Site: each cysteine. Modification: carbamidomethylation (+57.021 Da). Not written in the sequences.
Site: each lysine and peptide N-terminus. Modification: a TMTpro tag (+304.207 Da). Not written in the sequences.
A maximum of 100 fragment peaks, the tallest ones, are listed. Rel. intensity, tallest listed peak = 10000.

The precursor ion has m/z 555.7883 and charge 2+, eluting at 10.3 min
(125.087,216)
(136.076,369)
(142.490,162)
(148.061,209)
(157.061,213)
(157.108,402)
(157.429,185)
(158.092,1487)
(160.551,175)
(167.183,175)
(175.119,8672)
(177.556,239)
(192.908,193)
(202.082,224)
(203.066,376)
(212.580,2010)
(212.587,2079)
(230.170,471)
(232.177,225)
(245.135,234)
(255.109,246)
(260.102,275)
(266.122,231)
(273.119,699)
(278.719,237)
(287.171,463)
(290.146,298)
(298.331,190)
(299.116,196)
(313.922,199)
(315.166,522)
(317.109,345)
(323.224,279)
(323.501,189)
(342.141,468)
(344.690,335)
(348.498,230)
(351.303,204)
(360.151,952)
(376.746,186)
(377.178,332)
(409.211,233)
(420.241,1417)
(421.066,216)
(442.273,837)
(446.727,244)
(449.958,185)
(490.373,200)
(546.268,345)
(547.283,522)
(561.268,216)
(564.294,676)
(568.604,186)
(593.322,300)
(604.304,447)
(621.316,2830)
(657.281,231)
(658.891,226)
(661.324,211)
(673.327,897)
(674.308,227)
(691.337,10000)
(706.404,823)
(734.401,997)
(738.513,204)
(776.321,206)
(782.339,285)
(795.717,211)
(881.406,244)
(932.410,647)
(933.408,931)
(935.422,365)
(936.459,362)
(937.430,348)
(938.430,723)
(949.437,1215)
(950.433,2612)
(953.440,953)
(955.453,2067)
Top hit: DSGGISDR
ID confidence: 99%
PTMs: only the fixed ones
Elemental formula: C38[13C]7H76N12[15N]2O18
Monoisotopic mass: 1109.5638 Da
Precursor mass error: -1.5 ppm
Bonds covered: 7 of 7
From protein: Cd99 protein (Cd99, B4F7A5)
Location: 89-96
Protein's organism: Rattus norvegicus
Observed mass: 1109.562 Da
Identified fragments: y1 175.119, y2 290.146, y3 377.178, y5 547.283, y6 604.304, y7 691.337, b1 420.241, b3 564.294, b4 621.316, b5 734.401, b7 936.459, y1-H2O 157.108, y1-NH3 158.092, y2-NH3 273.119, y3-NH3 360.151, y7-H2O 673.327, y7-NH3 674.308, a4 593.322, a5 706.404, internal-SGG 202.082, internal-SD 203.066, internal-SGGI 315.166

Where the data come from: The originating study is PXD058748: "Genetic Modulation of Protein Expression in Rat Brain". Organism(s): Rattus norvegicus. Digest: trypsin. Peptides were fragmented with HCD and the spectra were recorded on Orbitrap Fusion.